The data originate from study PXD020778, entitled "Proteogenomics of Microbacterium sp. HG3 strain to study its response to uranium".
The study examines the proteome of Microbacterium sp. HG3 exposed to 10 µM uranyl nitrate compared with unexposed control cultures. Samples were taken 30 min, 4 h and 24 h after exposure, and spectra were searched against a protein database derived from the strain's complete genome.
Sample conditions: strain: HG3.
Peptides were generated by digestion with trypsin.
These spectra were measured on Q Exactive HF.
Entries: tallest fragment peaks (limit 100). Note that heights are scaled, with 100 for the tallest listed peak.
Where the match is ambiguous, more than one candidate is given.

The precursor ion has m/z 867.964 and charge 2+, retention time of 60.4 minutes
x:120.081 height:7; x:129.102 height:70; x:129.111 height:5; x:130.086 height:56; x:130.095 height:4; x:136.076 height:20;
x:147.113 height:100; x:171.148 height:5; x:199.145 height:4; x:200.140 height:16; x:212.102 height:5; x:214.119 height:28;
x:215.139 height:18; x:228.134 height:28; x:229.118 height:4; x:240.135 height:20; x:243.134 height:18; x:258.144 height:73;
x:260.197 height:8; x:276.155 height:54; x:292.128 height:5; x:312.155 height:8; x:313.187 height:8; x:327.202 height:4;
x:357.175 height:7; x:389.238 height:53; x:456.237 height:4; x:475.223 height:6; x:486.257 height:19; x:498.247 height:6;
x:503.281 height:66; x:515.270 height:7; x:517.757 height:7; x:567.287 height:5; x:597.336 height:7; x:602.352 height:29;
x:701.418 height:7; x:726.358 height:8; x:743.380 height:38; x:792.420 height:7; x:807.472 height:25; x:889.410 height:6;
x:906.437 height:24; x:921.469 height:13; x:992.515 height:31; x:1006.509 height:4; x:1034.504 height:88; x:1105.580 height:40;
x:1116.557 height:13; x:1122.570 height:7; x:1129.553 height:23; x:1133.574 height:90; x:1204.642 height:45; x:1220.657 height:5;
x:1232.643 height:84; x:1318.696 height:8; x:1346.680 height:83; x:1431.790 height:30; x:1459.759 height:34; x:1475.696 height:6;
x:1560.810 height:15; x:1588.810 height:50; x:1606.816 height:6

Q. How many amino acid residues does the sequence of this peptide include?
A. It has 14 residues.

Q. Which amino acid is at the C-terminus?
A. K, lysine.

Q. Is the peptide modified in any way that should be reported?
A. Nope.

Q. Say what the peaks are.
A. 147.113 y1 +K | 276.155 y2 +E | 389.238 y3 +L | 503.281 y4 +N | 602.352 y5 +V | 701.418 y6 +V | 1220.657 y10 | 212.102 b2 +NP | 515.270 b4 +FR | 743.380 b6 +VE | 906.437 b7 +Y | 1034.504 b8 +Q | 517.757 b8^2 | 1133.574 b9 +V | 567.287 b9^2 | 1232.643 b10 +V | 1346.680 b11 +N | 1459.759 b12 +L | 1588.810 b13 +E | 129.102 y1-18 | 130.086 y1-17 | 258.144 y2-18 | 486.257 y4-17 | 498.247 b4-17 | 726.358 b6-17 | 889.410 b7-17 | 1116.557 b9-17 | 1006.509 a8 | 1105.580 a9 | 1204.642 a10 | 1318.696 a11 | 1560.810 a13 | 171.148 int VV-28 | 199.145 int VV | 200.140 int QV-28 | 214.119 int VN | 215.139 int LE-28 | 228.134 int QV | 229.118 int VE | 243.134 int LE | 292.128 int YQ | 313.187 int VVN | 327.202 int QVV | 357.175 int NLE | 120.081 imm(F) | 136.076 imm(Y)

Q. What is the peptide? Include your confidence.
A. NPFRVEYQVVNLEK (0.99)

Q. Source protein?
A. 50S ribosomal protein L15 (rplO, A0ACD4B4E9, Microbacterium maritypicum), residues 135 to 148; number of other genes with the same peptide: 1.

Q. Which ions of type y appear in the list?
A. y1, y2, y3, y4, y5, y6 and y10.